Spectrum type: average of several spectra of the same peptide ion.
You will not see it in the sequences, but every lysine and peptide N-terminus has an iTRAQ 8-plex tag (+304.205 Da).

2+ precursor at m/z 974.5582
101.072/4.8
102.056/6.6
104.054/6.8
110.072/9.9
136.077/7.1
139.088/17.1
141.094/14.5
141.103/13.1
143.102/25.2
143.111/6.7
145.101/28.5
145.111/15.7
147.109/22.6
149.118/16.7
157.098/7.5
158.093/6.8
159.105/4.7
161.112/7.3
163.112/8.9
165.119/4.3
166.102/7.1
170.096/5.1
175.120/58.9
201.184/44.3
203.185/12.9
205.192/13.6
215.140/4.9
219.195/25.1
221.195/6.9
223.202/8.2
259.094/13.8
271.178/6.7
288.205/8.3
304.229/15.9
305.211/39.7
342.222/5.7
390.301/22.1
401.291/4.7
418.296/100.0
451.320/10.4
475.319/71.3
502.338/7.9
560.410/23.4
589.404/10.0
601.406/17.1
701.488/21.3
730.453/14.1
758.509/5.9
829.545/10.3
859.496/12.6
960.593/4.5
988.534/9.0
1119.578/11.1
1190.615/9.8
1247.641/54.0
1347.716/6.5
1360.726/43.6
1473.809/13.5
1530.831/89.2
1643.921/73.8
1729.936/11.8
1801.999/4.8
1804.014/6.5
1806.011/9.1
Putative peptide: IGIIGAMEEEVTLLR
Confidence in the match: high, 99%
Modifications: only the fixed ones
Formula: C79[13C]7H150N21[15N]O26S
Calculated monoisotopic mass: 1947.1018 Da
From protein: 5'-methylthioadenosine/S-adenosylhomocysteine nucleosidase (mtnN, P0AF12)
Taxon: Escherichia coli
Residues the ladder does not order: none
Fragment matches:
m/z 418.296: b1
m/z 1530.831: y14
m/z 475.319: b2
m/z 175.120: y1
m/z 1247.641: y11
m/z 1360.726: y12
m/z 305.211: tag ion
m/z 560.410: a3
m/z 390.301: a1
m/z 701.488: b4
m/z 601.406: y5
m/z 730.453: y6
m/z 259.094: internal EE
m/z 1473.809: y13
m/z 859.496: y7
m/z 1119.578: y9
m/z 829.545: b6
m/z 1190.615: y10
m/z 988.534: y8
m/z 288.205: y2
m/z 502.338: y4
m/z 158.093: y1-NH3
m/z 104.054: imm M
m/z 271.178: y2-NH3
m/z 102.056: imm E
m/z 1347.716: b10
m/z 758.509: b5
m/z 215.140: internal TL
m/z 401.291: y3
m/z 960.593: b7

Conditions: Sample source (organism): Escherichia coli. Tandem mass spectra were obtained by HCD.